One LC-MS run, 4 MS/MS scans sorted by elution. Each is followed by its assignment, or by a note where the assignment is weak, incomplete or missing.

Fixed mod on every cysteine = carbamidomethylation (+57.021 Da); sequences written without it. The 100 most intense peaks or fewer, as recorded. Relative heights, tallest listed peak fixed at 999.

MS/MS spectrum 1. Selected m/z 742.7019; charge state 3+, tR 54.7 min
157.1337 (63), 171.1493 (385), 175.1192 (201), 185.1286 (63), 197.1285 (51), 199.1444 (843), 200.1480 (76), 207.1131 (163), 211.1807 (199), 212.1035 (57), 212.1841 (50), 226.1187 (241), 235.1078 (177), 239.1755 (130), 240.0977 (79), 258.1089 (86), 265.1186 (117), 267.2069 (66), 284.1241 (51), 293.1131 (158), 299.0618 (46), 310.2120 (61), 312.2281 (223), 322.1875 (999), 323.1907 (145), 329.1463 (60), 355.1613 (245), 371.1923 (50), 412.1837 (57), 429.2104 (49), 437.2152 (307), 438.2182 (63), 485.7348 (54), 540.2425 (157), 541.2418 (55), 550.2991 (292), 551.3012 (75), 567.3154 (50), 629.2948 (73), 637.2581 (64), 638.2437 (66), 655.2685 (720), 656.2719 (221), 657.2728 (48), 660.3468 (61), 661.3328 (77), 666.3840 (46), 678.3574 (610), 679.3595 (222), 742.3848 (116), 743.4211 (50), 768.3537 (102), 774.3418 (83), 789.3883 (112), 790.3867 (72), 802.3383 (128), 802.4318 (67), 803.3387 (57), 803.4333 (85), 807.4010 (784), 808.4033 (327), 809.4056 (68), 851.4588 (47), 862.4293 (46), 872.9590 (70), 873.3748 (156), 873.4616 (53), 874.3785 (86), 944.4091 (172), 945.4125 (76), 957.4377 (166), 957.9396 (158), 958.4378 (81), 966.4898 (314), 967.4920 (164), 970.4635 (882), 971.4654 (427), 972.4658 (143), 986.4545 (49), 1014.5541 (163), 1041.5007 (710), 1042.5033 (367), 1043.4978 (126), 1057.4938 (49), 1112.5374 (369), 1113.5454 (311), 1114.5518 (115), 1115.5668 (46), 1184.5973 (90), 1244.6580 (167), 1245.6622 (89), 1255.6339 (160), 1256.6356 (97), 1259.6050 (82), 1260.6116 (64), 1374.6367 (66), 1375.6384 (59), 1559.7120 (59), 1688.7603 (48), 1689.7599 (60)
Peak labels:
| m/z | ion |
|---|---|
| 175.12 | y1 |
| 322.19 | y2 |
| 437.22 | y3 |
| 550.30 | y4 |
| 678.36 | y5 |
| 807.40 | y6 |
| 970.46 | y7 |
| 485.73 | y7^2 |
| 1041.50 | y8 |
| 1112.54 | y9 |
| 1259.61 | y10 |
| 1374.64 | y11 |
| 1559.71 | y13 |
| 1688.76 | y14 |
| 957.44 | y16^2 |
| 199.14 | b2 |
| 312.23 | b3 |
| 666.38 | b6 |
| 851.46 | b8 |
| 966.49 | b9 |
| 1184.60 | b11 |
| 1255.63 | b12 |
| 660.35 | y5-18 |
| 661.33 | y5-17 |
| 789.39 | y6-18 |
| 171.15 | a2 |
| 207.11 | AY-28 internal |
| 226.12 | PQ internal |
| 235.11 | AY internal |
| 240.10 | QE-18 internal |
| 258.11 | QE internal |
| 265.12 | YE-28 internal |
| 293.11 | YE internal |
| 310.21 | VIP internal |
| 355.16 | PQE internal |
| 371.19 | EQL internal |
| 412.18 | PQEG internal |
| 540.24 | PQEGQ internal |
| 655.27 | PQEGQD internal |
| 200.15 | b2 isotope |
| 323.19 | y2 isotope |
| 438.22 | y3 isotope |
| 541.24 | PQEGQ internal isotope |
| 551.30 | y4 isotope |
| 656.27 | PQEGQD internal isotope |
| 657.27 | PQEGQD internal 2nd isotope |
| 679.36 | y5 isotope |
| 790.39 | y6-18 isotope |
| 808.40 | y6 isotope |
| 809.41 | y6 2nd isotope |
| 957.94 | y16^2 isotope |
| 958.44 | y16^2 2nd isotope |
| 967.49 | b9 isotope |
| 971.47 | y7 isotope |
| 972.47 | y7 2nd isotope |
| 1042.50 | y8 isotope |
| 1043.50 | y8 2nd isotope |
| 1113.55 | y9 isotope |
| 1114.55 | y9 2nd isotope |
| 1256.64 | b12 isotope |
| 1260.61 | y10 isotope |
| 1375.64 | y11 isotope |
| 1689.76 | y14 isotope |
First choice: VVIPQEGQDFAAYEQLDFR with an M+1 precursor
Est. probability: 99%
Monoisotopic mass: 2224.0800 Da

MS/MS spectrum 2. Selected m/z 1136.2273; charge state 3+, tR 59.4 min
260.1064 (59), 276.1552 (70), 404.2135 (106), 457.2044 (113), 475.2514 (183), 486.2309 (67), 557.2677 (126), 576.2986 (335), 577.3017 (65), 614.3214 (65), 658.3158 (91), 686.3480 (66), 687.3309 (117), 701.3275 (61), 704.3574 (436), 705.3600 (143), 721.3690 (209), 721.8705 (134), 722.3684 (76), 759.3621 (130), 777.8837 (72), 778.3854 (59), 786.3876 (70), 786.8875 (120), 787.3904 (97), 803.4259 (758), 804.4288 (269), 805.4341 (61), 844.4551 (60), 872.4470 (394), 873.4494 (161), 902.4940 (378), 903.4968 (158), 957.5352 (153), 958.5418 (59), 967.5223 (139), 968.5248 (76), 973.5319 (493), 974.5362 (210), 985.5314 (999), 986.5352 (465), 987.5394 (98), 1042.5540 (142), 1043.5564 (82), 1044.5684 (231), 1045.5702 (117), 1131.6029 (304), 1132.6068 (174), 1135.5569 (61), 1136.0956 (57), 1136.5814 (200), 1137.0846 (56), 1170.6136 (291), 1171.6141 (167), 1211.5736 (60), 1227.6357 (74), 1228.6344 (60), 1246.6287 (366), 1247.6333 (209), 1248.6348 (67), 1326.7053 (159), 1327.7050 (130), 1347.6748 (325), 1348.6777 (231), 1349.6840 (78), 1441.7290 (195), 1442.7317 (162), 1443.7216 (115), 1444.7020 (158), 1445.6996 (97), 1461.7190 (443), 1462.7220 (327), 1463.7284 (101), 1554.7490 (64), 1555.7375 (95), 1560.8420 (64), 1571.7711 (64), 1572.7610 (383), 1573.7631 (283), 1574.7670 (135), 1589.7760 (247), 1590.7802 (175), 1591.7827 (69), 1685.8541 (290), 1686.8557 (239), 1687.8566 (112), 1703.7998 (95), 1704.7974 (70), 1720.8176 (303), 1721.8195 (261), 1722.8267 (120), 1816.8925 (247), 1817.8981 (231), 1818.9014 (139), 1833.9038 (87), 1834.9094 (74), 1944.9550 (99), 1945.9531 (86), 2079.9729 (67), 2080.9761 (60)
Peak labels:
| m/z | ion |
|---|---|
| 276.16 | y2 |
| 404.21 | y3 |
| 475.25 | y4 |
| 576.30 | y5 |
| 704.36 | y6 |
| 803.43 | y7 |
| 902.49 | y8 |
| 973.53 | y9 |
| 1044.57 | y10 |
| 1131.60 | y11 |
| 1246.63 | y12 |
| 1347.67 | y13 |
| 1461.72 | y14 |
| 1589.78 | y15 |
| 1720.82 | y16 |
| 1833.90 | y17 |
| 2079.97 | y19 |
| 486.23 | b4 |
| 557.27 | b5 |
| 658.32 | b6 |
| 759.36 | b7 |
| 872.45 | b8 |
| 985.53 | b9 |
| 1042.55 | b10 |
| 1170.61 | b11 |
| 1227.64 | b12 |
| 614.32 | b12^2 |
| 1326.71 | b13 |
| 1441.73 | b14 |
| 721.37 | b14^2 |
| 1572.76 | b15 |
| 786.89 | b15^2 |
| 1685.85 | b16 |
| 1816.89 | b17 |
| 1944.96 | b18 |
| 686.35 | y6-18 |
| 687.33 | y6-17 |
| 1444.70 | y14-17 |
| 1571.77 | y15-18 |
| 1703.80 | y16-17 |
| 967.52 | b9-18 |
| 1554.75 | b15-18 |
| 1555.74 | b15-17 |
| 777.88 | b15-18^2 |
| 844.46 | a8 |
| 957.54 | a9 |
| 260.11 | MQ internal |
| 577.30 | y5 isotope |
| 705.36 | y6 isotope |
| 721.87 | b14^2 isotope |
| 722.37 | b14^2 2nd isotope |
| 778.39 | b15-18^2 isotope |
| 787.39 | b15^2 isotope |
| 804.43 | y7 isotope |
| 805.43 | y7 2nd isotope |
| 873.45 | b8 isotope |
| 903.50 | y8 isotope |
| 958.54 | a9 isotope |
| 968.52 | b9-18 isotope |
| 974.54 | y9 isotope |
| 986.54 | b9 isotope |
| 987.54 | b9 2nd isotope |
| 1043.56 | b10 isotope |
| 1045.57 | y10 isotope |
| 1132.61 | y11 isotope |
| 1171.61 | b11 isotope |
| 1228.63 | b12 isotope |
| 1247.63 | y12 isotope |
| 1248.63 | y12 2nd isotope |
| 1327.71 | b13 isotope |
| 1348.68 | y13 isotope |
| 1349.68 | y13 2nd isotope |
| 1442.73 | b14 isotope |
| 1445.70 | y14-17 isotope |
| 1462.72 | y14 isotope |
| 1463.73 | y14 2nd isotope |
| 1573.76 | b15 isotope |
| 1574.77 | b15 2nd isotope |
| 1590.78 | y15 isotope |
| 1591.78 | y15 2nd isotope |
| 1686.86 | b16 isotope |
| 1687.86 | b16 2nd isotope |
| 1704.80 | y16-17 isotope |
| 1721.82 | y16 isotope |
| 1722.83 | y16 2nd isotope |
| 1817.90 | b17 isotope |
| 1818.90 | b17 2nd isotope |
| 1834.91 | y17 isotope |
| 1945.95 | b18 isotope |
| 2080.98 | y19 isotope |
First choice: EREAATTLIGQGVDMLMQNTDSAAVVQTAQEK with an M+1 precursor
Est. probability: 99%
Monoisotopic mass: 3404.6552 Da

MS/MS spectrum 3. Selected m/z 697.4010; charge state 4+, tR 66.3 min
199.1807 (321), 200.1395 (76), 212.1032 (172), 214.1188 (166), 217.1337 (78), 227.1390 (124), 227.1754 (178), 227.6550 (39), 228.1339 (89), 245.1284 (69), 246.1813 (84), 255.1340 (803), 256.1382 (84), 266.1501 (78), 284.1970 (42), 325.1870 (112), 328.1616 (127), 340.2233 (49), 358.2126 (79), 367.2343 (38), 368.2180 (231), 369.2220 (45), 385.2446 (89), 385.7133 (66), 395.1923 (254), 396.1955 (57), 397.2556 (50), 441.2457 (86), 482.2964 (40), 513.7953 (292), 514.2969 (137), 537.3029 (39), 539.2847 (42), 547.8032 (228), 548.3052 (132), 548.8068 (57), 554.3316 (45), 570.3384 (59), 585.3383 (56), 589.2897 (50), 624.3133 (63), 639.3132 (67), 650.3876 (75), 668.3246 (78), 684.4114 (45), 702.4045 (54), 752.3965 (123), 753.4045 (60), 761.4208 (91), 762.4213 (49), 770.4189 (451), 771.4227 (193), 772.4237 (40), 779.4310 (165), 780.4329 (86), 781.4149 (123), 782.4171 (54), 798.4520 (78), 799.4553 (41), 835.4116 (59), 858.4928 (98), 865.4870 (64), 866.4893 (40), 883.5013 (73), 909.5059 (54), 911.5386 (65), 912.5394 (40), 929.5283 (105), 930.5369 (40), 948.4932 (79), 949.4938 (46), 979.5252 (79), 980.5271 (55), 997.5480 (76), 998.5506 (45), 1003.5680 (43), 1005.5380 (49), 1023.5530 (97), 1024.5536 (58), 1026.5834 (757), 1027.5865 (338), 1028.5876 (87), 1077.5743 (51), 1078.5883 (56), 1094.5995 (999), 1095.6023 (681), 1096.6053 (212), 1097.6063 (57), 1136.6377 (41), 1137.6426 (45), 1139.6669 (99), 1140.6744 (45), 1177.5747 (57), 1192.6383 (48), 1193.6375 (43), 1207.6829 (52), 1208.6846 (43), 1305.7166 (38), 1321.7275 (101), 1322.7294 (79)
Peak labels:
| m/z | ion |
|---|---|
| 397.26 | y3 |
| 770.42 | y6 |
| 385.71 | y6^2 |
| 883.50 | y7 |
| 997.55 | y8 |
| 1094.60 | y9 |
| 547.80 | y9^2 |
| 1207.68 | y10 |
| 1321.73 | y11 |
| 441.25 | y11^3 |
| 227.18 | b2 |
| 284.20 | b3 |
| 385.24 | b4 |
| 482.30 | b5 |
| 650.39 | b7 |
| 779.43 | b8 |
| 1023.55 | b10 |
| 1136.64 | b11 |
| 865.49 | y7-18 |
| 1077.57 | y9-17 |
| 539.28 | y9-17^2 |
| 367.23 | b4-18 |
| 761.42 | b8-18 |
| 1005.54 | b10-18 |
| 199.18 | a2 |
| 266.15 | PPA internal |
| 325.19 | NIP internal |
| 328.16 | NVN internal |
| 358.21 | PFL internal |
| 395.19 | PPAE internal |
| 585.34 | PFLLN internal |
| 624.31 | PFEHI internal |
| 639.31 | PPAEPF internal |
| 684.41 | PFLLNV internal |
| 396.20 | PPAE internal isotope |
| 548.31 | y9^2 isotope |
| 548.81 | y9^2 2nd isotope |
| 762.42 | b8-18 isotope |
| 771.42 | y6 isotope |
| 772.42 | y6 2nd isotope |
| 780.43 | b8 isotope |
| 866.49 | y7-18 isotope |
| 998.55 | y8 isotope |
| 1024.55 | b10 isotope |
| 1095.60 | y9 isotope |
| 1096.61 | y9 2nd isotope |
| 1097.61 | y9 3rd isotope |
| 1137.64 | b11 isotope |
| 1208.68 | y10 isotope |
| 1322.73 | y11 isotope |
First choice: IIGTPPAEPFLLNVNIPNLPFEHIK with an M+3 precursor
Est. probability: 80%
Other candidates: IIGTPPAEPFLLN[Deamidated]VNIPNLPFEHIK with an M+2 precursor (5%)

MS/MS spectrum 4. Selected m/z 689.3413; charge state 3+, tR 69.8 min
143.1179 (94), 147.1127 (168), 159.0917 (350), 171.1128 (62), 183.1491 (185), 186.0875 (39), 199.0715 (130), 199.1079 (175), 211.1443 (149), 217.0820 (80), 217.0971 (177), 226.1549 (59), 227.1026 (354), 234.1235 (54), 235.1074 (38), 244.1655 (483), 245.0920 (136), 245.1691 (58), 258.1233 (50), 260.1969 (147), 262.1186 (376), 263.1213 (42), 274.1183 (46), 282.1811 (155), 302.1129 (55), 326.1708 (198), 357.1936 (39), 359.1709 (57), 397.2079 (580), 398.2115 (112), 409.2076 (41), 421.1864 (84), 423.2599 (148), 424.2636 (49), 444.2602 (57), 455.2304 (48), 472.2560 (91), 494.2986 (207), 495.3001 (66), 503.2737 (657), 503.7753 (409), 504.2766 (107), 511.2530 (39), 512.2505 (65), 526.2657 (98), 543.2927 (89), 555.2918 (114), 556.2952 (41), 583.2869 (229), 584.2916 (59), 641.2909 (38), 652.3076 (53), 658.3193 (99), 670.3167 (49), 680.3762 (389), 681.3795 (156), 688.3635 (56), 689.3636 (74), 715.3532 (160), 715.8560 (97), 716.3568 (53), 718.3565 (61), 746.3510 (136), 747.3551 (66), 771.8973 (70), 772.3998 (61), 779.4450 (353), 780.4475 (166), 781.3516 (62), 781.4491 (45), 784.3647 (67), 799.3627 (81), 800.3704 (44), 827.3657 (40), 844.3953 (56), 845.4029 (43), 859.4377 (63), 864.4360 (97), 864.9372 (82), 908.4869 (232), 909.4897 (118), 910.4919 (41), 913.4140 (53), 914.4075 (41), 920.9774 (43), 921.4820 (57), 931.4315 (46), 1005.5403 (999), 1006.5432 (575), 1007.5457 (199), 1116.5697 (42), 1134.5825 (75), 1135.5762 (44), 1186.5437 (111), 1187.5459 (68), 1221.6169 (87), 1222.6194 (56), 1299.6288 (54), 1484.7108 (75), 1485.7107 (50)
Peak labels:
| m/z | ion |
|---|---|
| 147.11 | y1 |
| 260.20 | y2 |
| 423.26 | y3 |
| 494.30 | y4 |
| 680.38 | y5 |
| 779.45 | y6 |
| 908.49 | y7 |
| 1005.54 | y8 |
| 503.27 | y8^2 |
| 1134.58 | y9 |
| 1221.62 | y10 |
| 262.12 | b2 |
| 359.17 | b3 |
| 472.26 | b4 |
| 543.29 | b5 |
| 658.32 | b6 |
| 844.40 | b7 |
| 931.43 | b8 |
| 1116.57 | y9-18 |
| 245.09 | b2-17 |
| 455.23 | b4-17 |
| 526.27 | b5-17 |
| 641.29 | b6-17 |
| 827.37 | b7-17 |
| 913.41 | b8-18 |
| 234.12 | a2 |
| 444.26 | a4 |
| 183.15 | PL-28 internal |
| 199.07 | SE-18 internal |
| 199.11 | EP-28 internal |
| 211.14 | PL internal |
| 217.08 | SE internal |
| 227.10 | EP internal |
| 235.11 | AY internal |
| 258.12 | WA internal |
| 274.12 | WS internal |
| 282.18 | PLA internal |
| 302.11 | DW internal |
| 326.17 | PEV internal |
| 357.19 | VWA internal |
| 397.21 | PLAD internal |
| 421.19 | WAY internal |
| 512.25 | PEVW internal |
| 583.29 | PLADW internal |
| 670.32 | PLADWS internal |
| 746.35 | PEVWAY internal |
| 159.09 | imm W |
| 263.12 | b2 isotope |
| 398.21 | PLAD internal isotope |
| 424.26 | y3 isotope |
| 495.30 | y4 isotope |
| 503.78 | y8^2 isotope |
| 504.28 | y8^2 2nd isotope |
| 584.29 | PLADW internal isotope |
| 681.38 | y5 isotope |
| 747.36 | PEVWAY internal isotope |
| 780.45 | y6 isotope |
| 781.45 | y6 2nd isotope |
| 845.40 | b7 isotope |
| 909.49 | y7 isotope |
| 910.49 | y7 2nd isotope |
| 1006.54 | y8 isotope |
| 1007.55 | y8 2nd isotope |
| 1135.58 | y9 isotope |
| 1222.62 | y10 isotope |
First choice: FNPLADWSEPEVWAYLK with an M+1 precursor
Est. probability: 99%
Monoisotopic mass: 2063.9993 Da

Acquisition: The sample comes from Cupriavidus necator H16. Bead-beating lysis in urea/TEAB, DTT reduction, chloroacetamide alkylation, Lys-C and trypsin digestion, SPE cleanup; nanoLC C18 (50 cm) 90 min gradient on Q Exactive HF, data-dependent top-8 acquisition, label-free. Experimental condition: strain: H16 (DSM 428); genome: GCA_000009285.2; material: whole cells; setting: chemostat steady state; medium: minimal medium, ammonium limitation (fructose carbon source); dilution rate: 0.20 per hour. The digest was prepared with trypsin. For these measurements the instrument was Q Exactive HF and fragmentation was done by HCD.